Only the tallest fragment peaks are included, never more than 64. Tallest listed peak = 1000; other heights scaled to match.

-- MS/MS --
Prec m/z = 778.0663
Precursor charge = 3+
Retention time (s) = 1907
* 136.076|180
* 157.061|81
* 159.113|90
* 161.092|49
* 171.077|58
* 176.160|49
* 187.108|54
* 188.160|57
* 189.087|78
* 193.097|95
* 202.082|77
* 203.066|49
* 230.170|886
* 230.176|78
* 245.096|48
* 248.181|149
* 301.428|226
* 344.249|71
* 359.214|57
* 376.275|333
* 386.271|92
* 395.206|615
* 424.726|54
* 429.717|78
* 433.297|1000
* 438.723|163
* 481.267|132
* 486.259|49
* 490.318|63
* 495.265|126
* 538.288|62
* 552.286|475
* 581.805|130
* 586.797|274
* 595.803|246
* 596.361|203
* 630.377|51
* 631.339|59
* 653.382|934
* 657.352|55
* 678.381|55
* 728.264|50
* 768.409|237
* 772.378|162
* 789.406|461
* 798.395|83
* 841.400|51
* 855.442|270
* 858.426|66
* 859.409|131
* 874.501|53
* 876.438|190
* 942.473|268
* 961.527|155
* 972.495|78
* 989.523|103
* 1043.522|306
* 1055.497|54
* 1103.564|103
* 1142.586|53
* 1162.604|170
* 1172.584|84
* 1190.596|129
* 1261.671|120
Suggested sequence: (tmt)-RSSNDSLNSVTSSDGYGK(tmt)
Est. probability: 0.99
Could also be: n/a
Modified residues: a TMT 6/10/11-plex tag on the N-terminus and a TMT 6/10/11-plex tag on K18
Molecular formula: C90[13C]8H160N26[15N]2O37
Calculated mass: 2331.1708 Da
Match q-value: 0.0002
Source protein: Adenomatous polyposis coli protein (Apc, Q61315)
Position in protein: 956-973
Species: Mus musculus
Measured neutral mass: 2331.177 Da
Order not fixed by the main ion series: S2-D5
Identified fragments: 136.076: Y immonium | 159.113: int(SV-CO) | 161.092: int(TS-CO) | 171.077: int(TS-H2O) | 187.108: int(SV) | 189.087: int(TS) | 202.082: int(SN) | 203.066: int(DS) | 230.170: whole tag | 376.275: y1 | 386.271: b1 | 395.206: b5++ | 429.717: b6-H2O++ | 433.297: y2 | 438.723: b6++ | 486.259: b7-H2O++ | 495.265: b7++ | 552.286: b8++ | 586.797: b9-H2O++ | 595.803: b9++ | 596.361: y3 | 653.382: y4 | 657.352: b4-NH3 | 768.409: y5 | 789.406: b5 | 855.442: y6 | 858.426: b6-H2O | 859.409: b6-NH3 | 876.438: b6 | 942.473: y7 | 961.527: a7 | 972.495: b7-NH3 | 989.523: b7 | 1043.522: y8 | 1103.564: b8 | 1142.586: y9 | 1162.604: a9 | 1172.584: b9-H2O | 1190.596: b9

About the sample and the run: Source organism: Mus musculus. Conditions of this sample: run type: fraction series; material: hippocampus; time: 12 months of age; extract: RIPA-insoluble fraction (8 M urea, 2% SDS); tmt mix: wild type and N40K transgenic; fraction: 36. Proteolysis was carried out with trypsin. Fragmentation by HCD; spectra measured on Q Exactive HF.